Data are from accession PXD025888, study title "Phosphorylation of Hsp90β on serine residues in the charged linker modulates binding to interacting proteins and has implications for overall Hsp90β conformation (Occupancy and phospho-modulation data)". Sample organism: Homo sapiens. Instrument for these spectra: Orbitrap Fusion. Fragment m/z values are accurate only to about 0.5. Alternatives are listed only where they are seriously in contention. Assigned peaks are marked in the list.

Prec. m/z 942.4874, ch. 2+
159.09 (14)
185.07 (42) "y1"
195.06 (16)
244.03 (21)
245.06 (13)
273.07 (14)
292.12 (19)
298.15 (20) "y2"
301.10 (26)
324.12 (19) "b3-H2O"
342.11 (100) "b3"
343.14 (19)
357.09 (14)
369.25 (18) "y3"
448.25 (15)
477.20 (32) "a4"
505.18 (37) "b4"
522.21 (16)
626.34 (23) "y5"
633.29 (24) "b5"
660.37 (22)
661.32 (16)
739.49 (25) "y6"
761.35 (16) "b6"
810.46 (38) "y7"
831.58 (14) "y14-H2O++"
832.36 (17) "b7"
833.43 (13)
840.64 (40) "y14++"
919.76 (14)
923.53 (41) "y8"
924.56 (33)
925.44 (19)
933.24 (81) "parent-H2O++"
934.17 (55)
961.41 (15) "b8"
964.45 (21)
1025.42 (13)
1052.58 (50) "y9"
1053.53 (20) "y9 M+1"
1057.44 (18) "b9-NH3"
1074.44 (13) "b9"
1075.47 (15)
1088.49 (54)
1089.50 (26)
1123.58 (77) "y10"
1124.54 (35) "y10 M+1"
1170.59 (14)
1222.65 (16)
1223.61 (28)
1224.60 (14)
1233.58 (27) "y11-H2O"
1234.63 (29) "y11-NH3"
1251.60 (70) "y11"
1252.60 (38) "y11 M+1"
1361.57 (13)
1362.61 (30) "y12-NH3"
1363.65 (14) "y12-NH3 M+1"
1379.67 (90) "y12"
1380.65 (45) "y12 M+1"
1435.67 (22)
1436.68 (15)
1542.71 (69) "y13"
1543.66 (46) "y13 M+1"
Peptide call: FGHYQQAELALQEAIR[Label:13C(6)15N(4)]
P(correct): 99%
Modified residues: a heavy SILAC label on R16
Chemical formula: C78[13C]6H128N20[15N]4O25
Monoisotopic mass: 1882.9565 Da
Explained intensity: 68%
Bond coverage: 13 of 15
Stretches of unproven order: F1-G2, Q12-E13